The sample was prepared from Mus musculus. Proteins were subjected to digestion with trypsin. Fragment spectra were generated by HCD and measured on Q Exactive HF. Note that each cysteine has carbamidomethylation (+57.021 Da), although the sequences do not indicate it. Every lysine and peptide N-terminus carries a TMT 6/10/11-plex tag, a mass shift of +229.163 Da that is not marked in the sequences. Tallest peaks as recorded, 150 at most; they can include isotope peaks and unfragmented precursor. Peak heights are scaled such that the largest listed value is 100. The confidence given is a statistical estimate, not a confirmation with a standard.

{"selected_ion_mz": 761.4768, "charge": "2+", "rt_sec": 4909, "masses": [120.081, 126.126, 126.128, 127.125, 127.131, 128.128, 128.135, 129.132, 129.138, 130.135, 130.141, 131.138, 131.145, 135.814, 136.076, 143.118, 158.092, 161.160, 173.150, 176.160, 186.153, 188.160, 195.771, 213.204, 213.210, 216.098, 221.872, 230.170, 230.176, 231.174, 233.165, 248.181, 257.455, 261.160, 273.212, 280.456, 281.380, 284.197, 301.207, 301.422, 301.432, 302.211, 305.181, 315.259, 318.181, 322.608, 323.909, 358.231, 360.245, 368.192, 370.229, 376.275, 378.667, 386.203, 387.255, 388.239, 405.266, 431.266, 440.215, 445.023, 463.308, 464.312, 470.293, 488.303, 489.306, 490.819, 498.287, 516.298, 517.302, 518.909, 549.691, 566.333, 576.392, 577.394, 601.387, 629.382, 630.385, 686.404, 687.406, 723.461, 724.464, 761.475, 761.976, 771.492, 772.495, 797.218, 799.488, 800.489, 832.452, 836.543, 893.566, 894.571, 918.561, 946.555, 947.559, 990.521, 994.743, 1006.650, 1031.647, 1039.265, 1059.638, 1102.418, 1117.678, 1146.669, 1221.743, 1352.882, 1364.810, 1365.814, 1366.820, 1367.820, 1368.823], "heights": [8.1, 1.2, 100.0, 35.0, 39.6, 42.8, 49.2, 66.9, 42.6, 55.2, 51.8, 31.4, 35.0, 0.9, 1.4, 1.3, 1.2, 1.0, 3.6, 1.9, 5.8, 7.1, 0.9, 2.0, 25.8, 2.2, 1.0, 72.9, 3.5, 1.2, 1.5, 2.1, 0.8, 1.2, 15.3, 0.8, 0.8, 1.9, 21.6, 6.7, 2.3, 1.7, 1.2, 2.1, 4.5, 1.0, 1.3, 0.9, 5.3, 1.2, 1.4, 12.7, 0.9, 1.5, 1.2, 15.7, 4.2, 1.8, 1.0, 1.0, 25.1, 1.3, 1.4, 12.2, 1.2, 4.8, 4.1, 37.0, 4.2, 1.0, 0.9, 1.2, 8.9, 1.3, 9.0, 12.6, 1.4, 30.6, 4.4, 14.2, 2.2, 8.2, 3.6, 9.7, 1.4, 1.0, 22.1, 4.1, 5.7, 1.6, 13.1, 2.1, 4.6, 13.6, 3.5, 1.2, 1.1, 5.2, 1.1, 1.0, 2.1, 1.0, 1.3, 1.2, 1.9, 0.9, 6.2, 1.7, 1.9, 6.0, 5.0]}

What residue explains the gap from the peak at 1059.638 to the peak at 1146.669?
Subtraction gives 87.031, which matches the residue mass of serine (S) (87.032).

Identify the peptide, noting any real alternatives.
ASQLGIFISK (confidence 0.99)

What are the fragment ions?
y1 376.275, y2 463.308, y3 576.392, y4 723.461, y5 836.543, y6 893.566, y7 1006.650, y9 1221.743, b1 301.207, b2 388.239, b3 516.298, b4 629.382, b5 686.404, b6 799.488, b7 946.555, b8 1059.638, b9 1146.669, y8-17 1117.678, b2-18 370.229, b3-18 498.287, a1 273.212, a2 360.245, a3 488.303, a4 601.387, a6 771.492, a7 918.561, a8 1031.647, prec^2 761.475, int SQ 216.098, int IF-28 233.165, int IF 261.160, int LGI 284.197, int GIF 318.181, int SQLG 386.203, int LGIF 431.266, imm F 120.081, tag ion 230.170, reporter ion 126.126, reporter ion 126.128, reporter ion 127.125, reporter ion 127.131, reporter ion 128.128, reporter ion 128.135, reporter ion 129.132, reporter ion 129.138, reporter ion 130.135, reporter ion 130.141, reporter ion 131.138, reporter ion 131.145, tag ion M+1 231.174, b1 M+1 302.211, y2 M+1 464.312, a3 M+1 489.306, b3 M+1 517.302, y3 M+1 577.394, b4 M+1 630.385, b5 M+1 687.406, y4 M+1 724.464, prec^2 M+1 761.976, a6 M+1 772.495, b6 M+1 800.489, y6 M+1 894.571, b7 M+1 947.559

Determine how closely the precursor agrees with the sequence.
With a calculated m/z of 761.4739, the error comes to +3.8 ppm.